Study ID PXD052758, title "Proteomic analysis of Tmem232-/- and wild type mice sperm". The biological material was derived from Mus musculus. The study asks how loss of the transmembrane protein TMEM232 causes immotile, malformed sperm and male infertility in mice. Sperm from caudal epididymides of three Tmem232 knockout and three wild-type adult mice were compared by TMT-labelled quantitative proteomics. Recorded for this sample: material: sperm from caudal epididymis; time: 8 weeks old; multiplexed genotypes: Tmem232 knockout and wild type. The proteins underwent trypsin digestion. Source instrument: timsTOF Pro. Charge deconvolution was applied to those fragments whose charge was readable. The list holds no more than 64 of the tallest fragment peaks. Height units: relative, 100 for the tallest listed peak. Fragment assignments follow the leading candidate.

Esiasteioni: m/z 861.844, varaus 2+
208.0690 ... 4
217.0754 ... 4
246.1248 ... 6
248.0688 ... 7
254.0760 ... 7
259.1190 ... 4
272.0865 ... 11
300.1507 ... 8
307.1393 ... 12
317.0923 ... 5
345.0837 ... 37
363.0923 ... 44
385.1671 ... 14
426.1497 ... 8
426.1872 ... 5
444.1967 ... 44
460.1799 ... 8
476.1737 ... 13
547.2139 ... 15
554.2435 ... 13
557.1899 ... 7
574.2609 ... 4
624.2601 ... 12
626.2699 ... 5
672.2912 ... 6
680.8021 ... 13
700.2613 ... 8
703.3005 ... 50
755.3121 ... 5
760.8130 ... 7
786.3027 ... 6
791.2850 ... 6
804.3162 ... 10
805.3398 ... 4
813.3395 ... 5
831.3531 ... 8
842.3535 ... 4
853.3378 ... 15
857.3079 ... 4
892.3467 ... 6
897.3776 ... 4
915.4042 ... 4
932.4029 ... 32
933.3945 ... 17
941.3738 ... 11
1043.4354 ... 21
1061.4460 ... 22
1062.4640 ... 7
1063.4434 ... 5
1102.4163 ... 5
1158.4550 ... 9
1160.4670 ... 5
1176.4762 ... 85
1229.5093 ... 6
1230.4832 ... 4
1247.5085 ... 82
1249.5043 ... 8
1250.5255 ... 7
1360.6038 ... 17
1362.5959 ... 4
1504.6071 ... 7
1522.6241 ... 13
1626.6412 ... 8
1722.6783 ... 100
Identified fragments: 1722.6783: precursor | 1176.4762: y9 | 1247.5085: y10 | 703.3005: y5 | 444.1967: y3 | 363.0923: b3 | 345.0837: b3-H2O | 932.4029: y7 | 1061.4460: y8 | 1043.4354: y8-H2O | 1360.6038: y11 | 853.3378: precursor-NH3++ | 547.2139: b5 | 476.1737: b4 | 680.8021: y11++ | 624.2601: y10++ | 307.1393: y2 | 1158.4550: y9-H2O | 831.3531: y6 | 700.2613: b12-NH3++ | 248.0688: SC(cam) internal | 557.1899: MQHC(cam) internal | 760.8130: y12++ | 791.2850: b7 | 672.2912: y11-NH3++ | 1229.5093: y10-H2O | 892.3467: b8 | 426.1872: y3-H2O | 1230.4832: y10-NH3
Best hit: DSC(cam)LADETQMQHC(cam)K [99%]
Mods: carbamidomethylation on C3 and carbamidomethylation on C13
Formula: C66H107N21O27S3
Cleavages seen: 10 of 13
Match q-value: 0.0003
Neutral mass: 1721.673 Da
Order taken from the database: D1-S2, M10-Q11, C13-K14